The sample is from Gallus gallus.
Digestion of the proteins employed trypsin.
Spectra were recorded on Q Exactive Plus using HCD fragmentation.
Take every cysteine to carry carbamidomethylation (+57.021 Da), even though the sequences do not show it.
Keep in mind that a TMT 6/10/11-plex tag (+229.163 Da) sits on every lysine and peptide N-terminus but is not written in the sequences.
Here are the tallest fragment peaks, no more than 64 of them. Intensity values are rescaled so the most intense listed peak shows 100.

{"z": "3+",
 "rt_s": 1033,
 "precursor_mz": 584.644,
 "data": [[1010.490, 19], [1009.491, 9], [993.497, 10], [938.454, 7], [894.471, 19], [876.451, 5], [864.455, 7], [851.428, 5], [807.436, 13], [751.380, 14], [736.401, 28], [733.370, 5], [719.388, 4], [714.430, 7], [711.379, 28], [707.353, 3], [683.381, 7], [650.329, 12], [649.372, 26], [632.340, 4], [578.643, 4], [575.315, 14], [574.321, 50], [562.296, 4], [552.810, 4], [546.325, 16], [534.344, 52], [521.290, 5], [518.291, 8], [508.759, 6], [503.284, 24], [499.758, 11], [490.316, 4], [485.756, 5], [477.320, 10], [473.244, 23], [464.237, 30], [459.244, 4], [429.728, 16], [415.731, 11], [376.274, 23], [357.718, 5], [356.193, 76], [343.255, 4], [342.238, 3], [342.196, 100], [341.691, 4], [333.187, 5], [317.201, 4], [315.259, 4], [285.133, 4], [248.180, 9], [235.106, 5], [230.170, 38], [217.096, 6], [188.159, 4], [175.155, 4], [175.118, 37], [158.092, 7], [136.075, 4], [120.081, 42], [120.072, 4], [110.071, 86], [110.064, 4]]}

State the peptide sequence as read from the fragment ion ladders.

The precursor's neutral mass is 1750.910 Da, given m/z 584.644 and charge 3+.

y series, C-terminal end first, starting from the mass of water plus a proton (19.018):
y1 376.274: +357.256 = K(+229.16)
y2 477.320: +101.046 = T
y3 534.344: +57.024 = G
y4 649.372: +115.028 = tentatively D
y5 736.401: +87.029 = S
y6 807.436: +71.035 = A
y7 894.471: +87.035 = S
Remainder from the last y ion to MH+: 857.45 = a gap that this step does not resolve

From a start of one proton (1.007), the b ions read from the N-terminal end:
b1 343.255: +342.248 = L/I with the terminal +229.16
b2 503.284: +160.029 = C(+57.02)
b3 574.321: +71.037 = A
b4 711.379: +137.058 = H

Between the cleavages of b 711.379 and y 894.471, by the precursor mass: 147.07 = F

Reading, N- to C-terminus: LCAHFSAS[115.028 Da]GTK (unresolved stretches are given as masses). I and L are not distinguished.

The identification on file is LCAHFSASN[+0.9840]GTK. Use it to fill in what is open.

The gap of 115.028 is N[+0.9840], calculated 115.027.
Total: 1750.908 Da calculated, 1750.910 Da from the precursor.

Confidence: very strong
Peaks accounted for: y1 376.274; y2 477.320; y3 534.344; y4 649.372; y5 736.401; y6 807.436; y7 894.471; b1 343.255; b2 503.284; b3 574.321; b4 711.379; b4^2 356.193; b5^2 429.728; b6^2 473.244; b7^2 508.759; y4-NH3 632.340; y7-H2O 876.451; b6-H2O^2 464.237; b7-H2O^2 499.758; a1 315.259; a3 546.325; a4 683.381; precursor-H2O^3 578.643; int(FS-H2O) 217.096; int(FS) 235.106; int(HF) 285.133; imm(H) 110.071; imm(F) 120.081; intact tag 230.170